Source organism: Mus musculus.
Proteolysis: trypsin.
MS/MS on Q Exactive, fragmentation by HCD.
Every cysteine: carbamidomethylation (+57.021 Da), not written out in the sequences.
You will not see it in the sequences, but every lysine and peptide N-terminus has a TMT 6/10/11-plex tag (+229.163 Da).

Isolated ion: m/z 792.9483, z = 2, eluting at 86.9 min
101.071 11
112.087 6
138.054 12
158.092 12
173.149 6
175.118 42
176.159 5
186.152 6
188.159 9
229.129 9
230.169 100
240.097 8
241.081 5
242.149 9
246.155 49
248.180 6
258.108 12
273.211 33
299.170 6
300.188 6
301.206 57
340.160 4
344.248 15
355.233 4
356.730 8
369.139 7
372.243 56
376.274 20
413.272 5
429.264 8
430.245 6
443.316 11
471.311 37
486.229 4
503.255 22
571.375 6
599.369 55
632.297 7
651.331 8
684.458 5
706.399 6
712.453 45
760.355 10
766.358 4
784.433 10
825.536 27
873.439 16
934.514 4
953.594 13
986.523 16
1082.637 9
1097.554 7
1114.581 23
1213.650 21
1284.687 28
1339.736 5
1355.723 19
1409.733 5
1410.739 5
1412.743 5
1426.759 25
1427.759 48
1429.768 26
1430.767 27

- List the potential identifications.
  AAVQLLQEQEAR
Confidence: 99%
Runners-up: nothing close

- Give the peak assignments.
  imm. Q 101.071
imm. R-NH3 112.087
y1-NH3 158.092
y1 175.118
y2-NH3 229.129
whole tag 230.169
int(QE-H2O) 240.097
int(QL) 242.149
y2 246.155
int(QE) 258.108
a1 273.211
int(AVQ) 299.170
b1 301.206
a2 344.248
int(QLL) 355.233
b2 372.243
a3 443.316
b3 471.311
y4-NH3 486.229
y4 503.255
a4 571.375
b4 599.369
y5 632.297
a5 684.458
b5 712.453
y6 760.355
prec-NH3(2+) 784.433
b6 825.536
y7 873.439
b7 953.594
y8 986.523
b8 1082.637
y9-NH3 1097.554
y9 1114.581
y10 1213.650
y11 1284.687
b10 1339.736

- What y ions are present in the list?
  y1, y2, y4, y5, y6, y7, y8, y9, y10 and y11.

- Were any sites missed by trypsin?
  The peptide contains none.

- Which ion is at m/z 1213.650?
  Peak m/z 1213.650 -> y10: the last 10 residues (VQLLQEQEAR), charge 1+.